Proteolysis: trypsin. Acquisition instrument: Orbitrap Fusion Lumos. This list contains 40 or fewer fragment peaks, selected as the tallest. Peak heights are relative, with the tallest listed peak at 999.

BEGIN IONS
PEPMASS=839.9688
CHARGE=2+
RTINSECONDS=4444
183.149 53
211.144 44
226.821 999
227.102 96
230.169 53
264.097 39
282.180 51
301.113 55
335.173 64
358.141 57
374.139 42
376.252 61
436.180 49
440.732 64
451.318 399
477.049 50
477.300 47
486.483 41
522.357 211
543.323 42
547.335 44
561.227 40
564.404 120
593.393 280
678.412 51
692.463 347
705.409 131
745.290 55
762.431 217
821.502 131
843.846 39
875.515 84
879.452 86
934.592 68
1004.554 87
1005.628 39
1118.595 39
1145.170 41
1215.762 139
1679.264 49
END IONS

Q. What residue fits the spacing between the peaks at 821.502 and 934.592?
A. They sit 113.090 apart, and that matches leucine or isoleucine (L/I) (residue mass 113.084).

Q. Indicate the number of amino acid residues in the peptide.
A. Residues: 13.

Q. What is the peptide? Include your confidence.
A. GDQYPIALEGALK[+304.2071] (confidence 0.99)

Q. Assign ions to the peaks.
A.
282.180  PIA internal
301.113  b3
451.318  y1
561.227  b5
564.404  y2
692.463  y4
821.502  y5
934.592  y6
1005.628  y7
1215.762  y9

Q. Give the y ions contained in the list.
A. y1, y2, y4, y5, y6, y7 and y9.